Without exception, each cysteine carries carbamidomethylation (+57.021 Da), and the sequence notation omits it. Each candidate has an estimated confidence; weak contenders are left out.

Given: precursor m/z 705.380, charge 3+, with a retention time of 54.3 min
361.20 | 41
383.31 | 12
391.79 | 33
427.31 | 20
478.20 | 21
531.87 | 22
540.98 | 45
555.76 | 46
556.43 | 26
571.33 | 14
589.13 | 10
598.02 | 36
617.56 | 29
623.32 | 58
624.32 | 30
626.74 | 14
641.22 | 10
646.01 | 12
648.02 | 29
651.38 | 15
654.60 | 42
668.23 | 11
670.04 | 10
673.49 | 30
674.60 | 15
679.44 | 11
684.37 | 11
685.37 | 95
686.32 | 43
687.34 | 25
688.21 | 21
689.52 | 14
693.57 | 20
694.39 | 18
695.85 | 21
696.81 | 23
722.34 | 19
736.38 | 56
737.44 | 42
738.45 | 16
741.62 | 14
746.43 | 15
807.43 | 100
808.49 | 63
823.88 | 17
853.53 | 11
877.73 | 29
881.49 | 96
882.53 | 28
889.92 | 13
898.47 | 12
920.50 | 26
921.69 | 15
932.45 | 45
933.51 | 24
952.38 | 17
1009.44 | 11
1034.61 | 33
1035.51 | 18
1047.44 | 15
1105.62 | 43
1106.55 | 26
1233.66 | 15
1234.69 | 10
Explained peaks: 361.20 y3; 623.32 y5; 736.38 y6; 807.43 y7; 920.50 y8; 1034.61 y9; 1105.62 y10; 1233.66 y11; 617.56 y11^2; 571.33 b5; 685.37 b6; 391.79 b7^2; 881.49 b8; 540.98 b10^2; 598.02 b11^2; 654.60 b12^2; 746.43 b14^2; 877.73 b16^2; 531.87 b10-H2O^2; 853.53 a8; 624.32 y5 13C; 686.32 b6 13C; 808.49 y7 13C; 882.53 b8 13C; 921.69 y8 13C; 1035.51 y9 13C; 1106.55 y10 13C; 1234.69 y11 13C
ID: GDREINPVKANLALFDGER
Confidence in the match: 0.99
PTMs: none
Formula: C91H148N28O30

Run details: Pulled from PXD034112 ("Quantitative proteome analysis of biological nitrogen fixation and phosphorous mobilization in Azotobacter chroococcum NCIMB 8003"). Recorded for this sample: organism: Azotobacter chroococcum; strain: NCIMB 8003; material: cells. Digestion enzyme: trypsin. Fragmentation by CID; spectra measured on Orbitrap Fusion. Expect fragment mass errors of up to 0.5 m/z.